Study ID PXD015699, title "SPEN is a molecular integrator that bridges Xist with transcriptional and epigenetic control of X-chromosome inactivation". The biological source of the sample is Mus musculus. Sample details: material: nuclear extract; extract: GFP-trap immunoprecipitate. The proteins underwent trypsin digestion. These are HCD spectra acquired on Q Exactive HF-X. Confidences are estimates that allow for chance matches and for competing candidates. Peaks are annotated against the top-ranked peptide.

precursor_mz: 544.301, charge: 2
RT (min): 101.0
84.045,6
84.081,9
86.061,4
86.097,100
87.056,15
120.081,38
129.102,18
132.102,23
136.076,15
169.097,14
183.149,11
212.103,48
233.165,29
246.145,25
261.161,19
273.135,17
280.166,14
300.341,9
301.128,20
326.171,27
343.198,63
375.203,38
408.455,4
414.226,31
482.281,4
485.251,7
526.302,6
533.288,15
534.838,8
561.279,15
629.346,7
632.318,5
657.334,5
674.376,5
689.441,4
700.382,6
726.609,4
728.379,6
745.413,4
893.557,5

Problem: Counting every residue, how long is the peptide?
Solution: 9 residues in total.

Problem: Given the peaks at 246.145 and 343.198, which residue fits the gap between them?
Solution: The residue matching the gap of 97.053 is proline (P), residue mass 97.053.

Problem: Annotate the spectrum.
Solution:
| m/z | ion |
|---|---|
| 132.102 | y(1) |
| 246.145 | y(2) |
| 343.198 | y(3) |
| 261.161 | b(2) |
| 375.203 | b(3) |
| 561.279 | b(4) |
| 674.376 | b(5) |
| 745.413 | b(6) |
| 326.171 | y(3)-NH3 |
| 657.334 | b(5)-NH3 |
| 728.379 | b(6)-NH3 |
| 233.165 | a(2) |
| 533.288 | a(4) |
| 169.097 | internal-AP |
| 212.103 | internal-PN |
| 273.135 | internal-NW-CO |
| 301.128 | internal-NW |
| 485.251 | internal-NWIA |
| 86.097 | immonium L/I |
| 87.056 | immonium N |
| 120.081 | immonium F |

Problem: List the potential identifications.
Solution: FLNWIAPNL [99%]

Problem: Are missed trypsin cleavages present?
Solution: The peptide contains none.

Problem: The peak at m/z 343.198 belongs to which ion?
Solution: The ion y(3) accounts for m/z 343.198: the last 3 residues (PNL), charge 1+.